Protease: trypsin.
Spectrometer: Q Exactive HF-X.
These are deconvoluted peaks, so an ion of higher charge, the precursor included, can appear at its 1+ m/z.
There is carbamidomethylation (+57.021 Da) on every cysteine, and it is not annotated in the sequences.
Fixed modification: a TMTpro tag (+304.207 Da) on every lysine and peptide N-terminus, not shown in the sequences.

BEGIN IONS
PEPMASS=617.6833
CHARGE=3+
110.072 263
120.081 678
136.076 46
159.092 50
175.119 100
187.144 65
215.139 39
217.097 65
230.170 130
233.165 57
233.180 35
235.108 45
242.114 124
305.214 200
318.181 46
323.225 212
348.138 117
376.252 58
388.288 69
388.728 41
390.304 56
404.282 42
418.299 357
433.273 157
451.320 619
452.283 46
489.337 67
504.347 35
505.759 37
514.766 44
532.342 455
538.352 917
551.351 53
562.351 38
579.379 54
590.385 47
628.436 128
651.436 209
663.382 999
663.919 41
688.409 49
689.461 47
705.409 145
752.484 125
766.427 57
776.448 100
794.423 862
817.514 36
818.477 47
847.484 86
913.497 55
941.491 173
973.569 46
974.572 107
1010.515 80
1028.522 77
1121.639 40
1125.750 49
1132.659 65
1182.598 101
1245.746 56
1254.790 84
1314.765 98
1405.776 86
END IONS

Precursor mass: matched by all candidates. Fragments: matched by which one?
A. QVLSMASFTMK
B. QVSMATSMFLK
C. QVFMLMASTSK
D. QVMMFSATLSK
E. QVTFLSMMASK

Answer: D

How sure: 99%
Interpreted peaks: b3+ 663.382 | y2+ 538.352 | b4+ 794.423 | imm. F 120.081 | y1+ 451.320 | b2+ 532.342 | y3+ 651.436 | cleaved tag 305.214 | b5+ 941.491 | b1+ 433.273 | y4+ 752.484 | b8-H2O+ 1182.598 | b6-H2O+ 1010.515 | b6+ 1028.522 | int(TL-CO) 187.144 | int(FS-H2O) 217.097 | a4+ 766.427 | a5+ 913.497 | int(FS) 235.108 | int(TL) 215.139 | a2+ 504.347